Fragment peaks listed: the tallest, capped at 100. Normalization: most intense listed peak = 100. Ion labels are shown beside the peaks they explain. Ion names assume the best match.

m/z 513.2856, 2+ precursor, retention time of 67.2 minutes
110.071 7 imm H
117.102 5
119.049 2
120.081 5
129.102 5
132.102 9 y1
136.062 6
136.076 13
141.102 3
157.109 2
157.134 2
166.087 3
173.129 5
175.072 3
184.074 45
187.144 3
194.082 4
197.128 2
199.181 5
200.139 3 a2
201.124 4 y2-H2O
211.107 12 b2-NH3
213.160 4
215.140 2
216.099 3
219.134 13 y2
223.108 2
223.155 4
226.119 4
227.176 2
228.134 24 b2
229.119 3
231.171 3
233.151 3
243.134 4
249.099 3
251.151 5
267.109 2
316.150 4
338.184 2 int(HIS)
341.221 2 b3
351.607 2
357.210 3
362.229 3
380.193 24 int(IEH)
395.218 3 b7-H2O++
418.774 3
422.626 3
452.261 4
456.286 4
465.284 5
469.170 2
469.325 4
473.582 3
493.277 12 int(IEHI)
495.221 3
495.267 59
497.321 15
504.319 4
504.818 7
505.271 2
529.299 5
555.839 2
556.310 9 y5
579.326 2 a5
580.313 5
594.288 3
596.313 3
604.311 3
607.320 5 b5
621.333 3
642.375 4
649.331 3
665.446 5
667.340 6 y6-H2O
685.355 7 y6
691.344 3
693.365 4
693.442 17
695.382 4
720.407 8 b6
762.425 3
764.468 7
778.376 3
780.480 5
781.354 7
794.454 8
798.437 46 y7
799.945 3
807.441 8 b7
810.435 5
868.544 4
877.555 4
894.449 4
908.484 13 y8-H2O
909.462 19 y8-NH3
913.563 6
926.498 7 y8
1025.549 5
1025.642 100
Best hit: VQIEHISSL
How sure: near certain
Modified residues: none; Precursor mass error: +1.3 ppm; Explained intensity: 32%; Bond coverage: 8 of 8; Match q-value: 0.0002; Species: Homo sapiens; Residues whose order the peaks leave open: none

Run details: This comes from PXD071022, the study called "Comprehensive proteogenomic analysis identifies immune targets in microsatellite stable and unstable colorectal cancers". Sample source (organism): Homo sapiens. Conditions of this sample: material: primary tumor tissue (colon); clinical group: colorectal adenocarcinoma; extract: HLA class I peptides (W6/32 immunoprecipitation). Was there a digestion step? No, the peptides were measured without protease treatment. Instrument of acquisition: Orbitrap Ascend.